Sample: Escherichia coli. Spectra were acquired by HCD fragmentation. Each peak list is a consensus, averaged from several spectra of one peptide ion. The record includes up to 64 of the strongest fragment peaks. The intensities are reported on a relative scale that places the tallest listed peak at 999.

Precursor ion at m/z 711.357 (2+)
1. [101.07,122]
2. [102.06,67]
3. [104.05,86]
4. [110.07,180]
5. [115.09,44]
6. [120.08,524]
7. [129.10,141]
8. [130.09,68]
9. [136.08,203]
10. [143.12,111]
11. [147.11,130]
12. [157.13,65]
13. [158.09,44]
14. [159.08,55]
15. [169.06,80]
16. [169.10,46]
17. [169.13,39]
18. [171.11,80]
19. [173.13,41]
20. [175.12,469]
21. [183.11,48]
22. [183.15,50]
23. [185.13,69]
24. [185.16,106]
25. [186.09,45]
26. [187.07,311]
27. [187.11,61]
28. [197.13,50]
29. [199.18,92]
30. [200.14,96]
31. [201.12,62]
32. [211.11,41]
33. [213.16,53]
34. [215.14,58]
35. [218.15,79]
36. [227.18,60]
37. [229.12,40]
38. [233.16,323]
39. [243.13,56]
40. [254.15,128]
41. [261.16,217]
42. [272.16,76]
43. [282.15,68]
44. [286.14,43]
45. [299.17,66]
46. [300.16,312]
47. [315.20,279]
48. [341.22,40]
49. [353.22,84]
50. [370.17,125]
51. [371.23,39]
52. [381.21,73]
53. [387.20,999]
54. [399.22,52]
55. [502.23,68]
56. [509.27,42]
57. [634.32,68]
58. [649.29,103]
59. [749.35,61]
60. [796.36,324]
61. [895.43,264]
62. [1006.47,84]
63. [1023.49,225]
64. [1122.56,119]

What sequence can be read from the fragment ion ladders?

The neutral mass calculated from the precursor m/z 711.357 and charge 2+ is 1420.699 Da.

y series (read from the C-terminus; start 19.018, water plus a proton):
y1 175.12: +156.10 = R
y3 387.20: +212.08 = possibly D + P
y4 502.23: +115.03 = D
y5 649.29: +147.06 = F
y6 796.36: +147.07 = F
y7 895.43: +99.07 = V
y8 1023.49: +128.06 = Q
y9 1122.56: +99.07 = V
Last y -> MH+ (whole peptide): 299.15 = possibly L/I + W

b-ion ladder, read starting at the N-terminus, from a single proton (1.007):
b? 187.07: +186.06 = possibly W, or A + D, or E + G
b? 300.16: +113.09 = L/I
b? 399.22: +99.06 = V

These steps get as far as [186.06]LVQVFFD[212.08]R, leaving the gaps open. Each L may be isoleucine.

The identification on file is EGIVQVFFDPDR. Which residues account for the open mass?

186.06: EG, 186.064 by calculation
212.08: PD, 212.080 by calculation
Calculated mass 1420.699 Da; observed 1420.699 Da.

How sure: confident
Fragment annotation:
175.12 → y1 +R
387.20 → y3 +PD
502.23 → y4 +D
649.29 → y5 +F
796.36 → y6 +F
895.43 → y7 +V
1023.49 → y8 +Q
1122.56 → y9 +V
187.07 → b2 +EG
300.16 → b3 +I
399.22 → b4 +V
158.09 → y1-NH3
370.17 → y3-NH3
1006.47 → y8-NH3
169.06 → b2-H2O
282.15 → b3-H2O
381.21 → b4-H2O
509.27 → b5-H2O
102.06 → a1
159.08 → a2
272.16 → a3
371.23 → a4
143.12 → internal GI-CO
171.11 → internal GI
185.16 → internal IV-CO
213.16 → internal IV
341.22 → internal IVQ
101.07 → imm. Q
120.08 → imm. F